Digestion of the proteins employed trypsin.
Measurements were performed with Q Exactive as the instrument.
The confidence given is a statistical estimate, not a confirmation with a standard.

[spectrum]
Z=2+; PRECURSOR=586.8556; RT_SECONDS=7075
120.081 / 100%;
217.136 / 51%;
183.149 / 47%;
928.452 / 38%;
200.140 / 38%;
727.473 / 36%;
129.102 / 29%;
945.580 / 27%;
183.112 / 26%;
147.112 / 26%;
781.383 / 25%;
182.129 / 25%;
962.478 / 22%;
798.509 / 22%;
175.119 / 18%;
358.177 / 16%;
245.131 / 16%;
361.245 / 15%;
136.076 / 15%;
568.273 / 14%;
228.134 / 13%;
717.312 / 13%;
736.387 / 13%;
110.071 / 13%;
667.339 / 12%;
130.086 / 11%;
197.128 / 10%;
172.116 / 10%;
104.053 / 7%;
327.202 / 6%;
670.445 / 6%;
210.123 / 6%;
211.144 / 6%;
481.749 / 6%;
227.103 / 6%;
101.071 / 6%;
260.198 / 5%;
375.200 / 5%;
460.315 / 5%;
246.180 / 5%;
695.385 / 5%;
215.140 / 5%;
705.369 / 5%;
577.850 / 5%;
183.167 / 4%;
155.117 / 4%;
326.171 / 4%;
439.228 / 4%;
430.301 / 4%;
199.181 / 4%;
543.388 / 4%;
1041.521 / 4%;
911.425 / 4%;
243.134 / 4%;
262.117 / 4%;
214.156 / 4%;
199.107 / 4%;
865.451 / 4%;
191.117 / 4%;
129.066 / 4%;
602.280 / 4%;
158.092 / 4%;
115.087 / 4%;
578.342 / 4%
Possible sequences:
  QVFAGPIVTLK 99%
Modified residues: none; Elemental formula: C56H93N13O14; Theoretical neutral mass: 1171.6965 Da; Intensity explained: 52%; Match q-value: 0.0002; Measured neutral mass: 1171.697 Da; Residues whose order the peaks leave open: Q1-V2, P6-I7
Interpreted peaks: y1 +K (147.112) | y2 +L (260.198) | y3 +T (361.245) | y4 +V (460.315) | y6 +PI (670.445) | y7 +G (727.473) | y8 +A (798.509) | y9 +F (945.580) | b2 +QV (228.134) | b3 +F (375.200) | y1-H2O (129.102) | y1-NH3 (130.086) | b2-H2O (210.123) | b3-NH3 (358.177) | b7-H2O (695.385) | a1 (101.071) | a2 (200.140) | precursor-H2O^2 (577.850) | precursor-NH3^2 (578.342) | int. AG (129.066) | int. PI-CO (183.149) | int. TL-H2O (197.128) | int. PI (211.144) | int. TL (215.140) | F immonium (120.081)